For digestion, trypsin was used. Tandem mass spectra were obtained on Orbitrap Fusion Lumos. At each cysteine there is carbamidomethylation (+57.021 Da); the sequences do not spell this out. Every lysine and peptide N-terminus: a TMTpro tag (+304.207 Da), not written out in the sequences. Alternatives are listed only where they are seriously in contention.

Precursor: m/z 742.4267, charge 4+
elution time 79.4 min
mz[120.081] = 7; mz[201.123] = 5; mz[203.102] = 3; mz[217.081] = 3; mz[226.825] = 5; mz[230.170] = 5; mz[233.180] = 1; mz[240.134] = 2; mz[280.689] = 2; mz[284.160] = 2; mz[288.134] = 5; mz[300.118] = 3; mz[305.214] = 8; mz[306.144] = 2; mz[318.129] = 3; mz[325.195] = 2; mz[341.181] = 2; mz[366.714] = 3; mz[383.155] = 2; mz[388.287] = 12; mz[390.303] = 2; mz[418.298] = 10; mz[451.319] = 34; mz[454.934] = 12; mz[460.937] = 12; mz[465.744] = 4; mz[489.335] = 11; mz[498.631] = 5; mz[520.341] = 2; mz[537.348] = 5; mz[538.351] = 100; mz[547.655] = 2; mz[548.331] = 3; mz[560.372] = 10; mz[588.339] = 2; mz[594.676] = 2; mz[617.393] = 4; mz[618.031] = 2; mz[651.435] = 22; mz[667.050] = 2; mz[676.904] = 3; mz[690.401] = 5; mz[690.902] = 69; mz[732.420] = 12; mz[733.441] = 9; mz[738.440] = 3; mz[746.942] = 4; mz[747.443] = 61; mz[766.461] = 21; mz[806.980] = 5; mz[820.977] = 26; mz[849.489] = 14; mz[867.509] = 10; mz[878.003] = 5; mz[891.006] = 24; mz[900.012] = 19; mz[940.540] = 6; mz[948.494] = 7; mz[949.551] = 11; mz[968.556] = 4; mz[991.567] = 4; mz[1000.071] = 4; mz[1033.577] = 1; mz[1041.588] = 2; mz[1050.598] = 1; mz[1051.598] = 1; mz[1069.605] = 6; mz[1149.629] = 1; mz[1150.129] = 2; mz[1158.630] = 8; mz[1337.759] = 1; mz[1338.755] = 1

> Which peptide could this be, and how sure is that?
LAAGDTDKLFGTVTTTDISK (prob. 0.99)

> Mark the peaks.
m/z 451.319: y1
m/z 538.351: y2
m/z 651.435: y3
m/z 766.461: y4
m/z 867.509: y5
m/z 968.556: y6
m/z 1069.605: y7
m/z 418.298: b1
m/z 489.335: b2
m/z 560.372: b3
m/z 617.393: b4
m/z 732.420: b5
m/z 948.494: b7
m/z 690.902: b8++
m/z 747.443: b9++
m/z 820.977: b10++
m/z 849.489: b11++
m/z 900.012: b12++
m/z 949.551: b13++
m/z 1000.071: b14++
m/z 1050.598: b15++
m/z 1158.630: b17++
m/z 520.341: y2-H2O
m/z 1051.598: y7-H2O
m/z 738.440: b9-H2O++
m/z 891.006: b12-H2O++
m/z 940.540: b13-H2O++
m/z 1041.588: b15-H2O++
m/z 1149.629: b17-H2O++
m/z 390.303: a1
m/z 201.123: int TV
m/z 203.102: int TT
m/z 217.081: int DT
m/z 288.134: int FGT-H2O
m/z 300.118: int TTD-H2O
m/z 306.144: int FGT
m/z 318.129: int TTD
m/z 120.081: F immonium
m/z 305.214: intact tag
m/z 1150.129: b17-H2O++ isotope

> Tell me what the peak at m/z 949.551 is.
You are looking at b13++ at m/z 949.551, which corresponds to the first 13 residues (LAAGDTDKLFGTV), charge 2+.